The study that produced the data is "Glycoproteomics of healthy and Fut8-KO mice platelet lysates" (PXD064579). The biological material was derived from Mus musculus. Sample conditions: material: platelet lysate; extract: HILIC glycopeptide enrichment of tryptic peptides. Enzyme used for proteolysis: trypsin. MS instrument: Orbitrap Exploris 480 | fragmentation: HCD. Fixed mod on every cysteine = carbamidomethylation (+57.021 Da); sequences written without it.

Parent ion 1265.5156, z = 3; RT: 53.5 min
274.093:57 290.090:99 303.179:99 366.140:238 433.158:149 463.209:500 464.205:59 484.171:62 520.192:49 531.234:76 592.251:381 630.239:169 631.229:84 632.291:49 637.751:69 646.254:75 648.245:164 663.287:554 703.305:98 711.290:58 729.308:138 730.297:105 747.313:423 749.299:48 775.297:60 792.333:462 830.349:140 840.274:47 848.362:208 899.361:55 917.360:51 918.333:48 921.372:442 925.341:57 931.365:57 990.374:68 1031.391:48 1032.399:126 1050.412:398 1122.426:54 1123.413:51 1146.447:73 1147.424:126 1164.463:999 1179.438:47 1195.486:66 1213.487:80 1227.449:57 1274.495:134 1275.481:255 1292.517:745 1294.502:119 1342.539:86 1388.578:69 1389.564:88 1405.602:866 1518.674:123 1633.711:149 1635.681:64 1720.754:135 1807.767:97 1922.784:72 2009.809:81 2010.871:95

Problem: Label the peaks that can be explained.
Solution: 303.179 = y2; 463.209 = y3; 592.251 = y4; 663.287 = y5; 792.333 = y6; 921.372 = y7; 1164.463 = y9; 1292.517 = y10; 1405.602 = y11; 703.305 = y11^2+; 1518.674 = y12; 1633.711 = y13; 1720.754 = y14; 1807.767 = y15; 1922.784 = y16; 2009.809 = y17; 433.158 = b4; 520.192 = b5; 648.245 = b6; 747.313 = b7; 848.362 = b8; 1050.412 = b10; 1213.487 = b11; 1342.539 = b12; 646.254 = y5-17; 775.297 = y6-17; 1146.447 = y9-18; 1147.424 = y9-17; 1274.495 = y10-18; 1275.481 = y10-17; 637.751 = y10-18^2+; 1388.578 = y11-17; 630.239 = b6-18; 631.229 = b6-17; 729.308 = b7-18; 730.297 = b7-17; 830.349 = b8-18; 1032.399 = b10-18; 1195.486 = b11-18

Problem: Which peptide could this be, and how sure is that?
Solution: TDDTSQVTSDYETNNNSDSSDILQNEEEAECQR
Estimated confidence: confident, 99%
Close rivals: -

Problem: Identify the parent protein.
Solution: cGMP-inhibited 3',5'-cyclic phosphodiesterase 3A (Pde3a, Q9Z0X4), residues 615 to 647.

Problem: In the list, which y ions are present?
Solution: y2, y3, y4, y5, y6, y7, y9, y10, y11, y12, y13, y14, y15, y16 and y17.